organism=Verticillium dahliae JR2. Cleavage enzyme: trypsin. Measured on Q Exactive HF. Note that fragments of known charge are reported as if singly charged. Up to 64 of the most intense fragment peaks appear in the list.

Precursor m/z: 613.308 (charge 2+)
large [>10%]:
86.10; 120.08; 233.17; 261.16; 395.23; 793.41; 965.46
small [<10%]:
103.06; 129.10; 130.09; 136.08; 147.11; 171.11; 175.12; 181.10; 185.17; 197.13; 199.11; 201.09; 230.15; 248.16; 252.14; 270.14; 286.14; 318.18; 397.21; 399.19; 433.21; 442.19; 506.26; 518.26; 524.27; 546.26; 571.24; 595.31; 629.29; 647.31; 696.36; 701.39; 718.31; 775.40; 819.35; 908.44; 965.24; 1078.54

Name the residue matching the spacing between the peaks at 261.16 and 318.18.
Measured gap 57.02 versus residue mass 57.02: a match to glycine (G).

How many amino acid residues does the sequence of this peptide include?
It has 11 residues.

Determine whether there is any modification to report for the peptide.
No modification to report.

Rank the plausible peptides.
FLGDPTAEFTK
Match confidence: very high
Could also be: -

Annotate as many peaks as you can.
86.10 → L/I immonium
120.08 → F immonium
129.10 → y1-H2O
130.09 → y1-NH3
147.11 → y1
171.11 → internal LG
181.10 → internal PT-H2O
199.11 → internal PT
201.09 → internal AE
230.15 → y2-H2O
233.17 → a2
248.16 → y2
252.14 → internal PTA-H2O
261.16 → b2
270.14 → internal PTA
286.14 → internal LGD
318.18 → b3
395.23 → y3
397.21 → y7^2+
399.19 → internal PTAE
433.21 → b4
506.26 → y4-H2O
524.27 → y4
546.26 → internal PTAEF
595.31 → y5
647.31 → internal PTAEFT
696.36 → y6
775.40 → y7-H2O
793.41 → y7
908.44 → y8
965.46 → y9
1078.54 → y10

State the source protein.
Thioredoxin domain-containing protein (BJF96_g6968, A0A2J8BYL0), residues 123 to 133.

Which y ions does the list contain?
y1, y2, y3, y4, y5, y6, y7, y8, y9 and y10.

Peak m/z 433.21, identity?
The peak at m/z 433.21 is assigned to b4, which represents the first 4 residues (FLGD), charge 1+.